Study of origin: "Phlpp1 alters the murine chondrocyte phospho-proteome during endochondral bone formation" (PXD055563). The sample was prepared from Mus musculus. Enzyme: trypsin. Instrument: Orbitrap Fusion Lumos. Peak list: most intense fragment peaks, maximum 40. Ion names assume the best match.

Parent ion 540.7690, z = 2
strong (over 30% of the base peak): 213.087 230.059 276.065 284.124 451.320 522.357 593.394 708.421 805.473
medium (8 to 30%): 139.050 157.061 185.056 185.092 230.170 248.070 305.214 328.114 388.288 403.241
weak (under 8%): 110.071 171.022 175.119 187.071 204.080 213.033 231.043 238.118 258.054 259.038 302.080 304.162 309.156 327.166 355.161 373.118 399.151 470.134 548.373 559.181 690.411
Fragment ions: 451.320 is y1 +K(tmtpro), 522.357 is y2 +A, 593.394 is y3 +A, 708.421 is y4 +D, 805.473 is y5 +P, 403.241 is y5++, 276.065 is b2 +C(cam)D, 373.118 is b3 +P, 559.181 is b5 +DA, 690.411 is y4-H2O, 258.054 is b2-H2O, 470.134 is b4-H2O, 248.070 is a2, 185.092 is int(DP-CO), 187.071 is int(DA), 213.087 is int(DP), 284.124 is int(PDA), 328.114 is int(DPD), 355.161 is int(PDAA), 399.151 is int(DPDA), 305.214 is intact tag
Best match: C(cam)DPDAAK(tmtpro)
Conf.: 98%
Mods: carbamidomethylation on C1 and a TMTpro tag on K7; Calculated mass: 1079.5242 Da; Precursor error: -0.7 ppm; Share of listed intensity explained: 77%; From protein: Inorganic pyrophosphatase (Ppa1, Q9D819); Location: 254-260; Organism: Mus musculus; Stretches of unproven order: C1-D2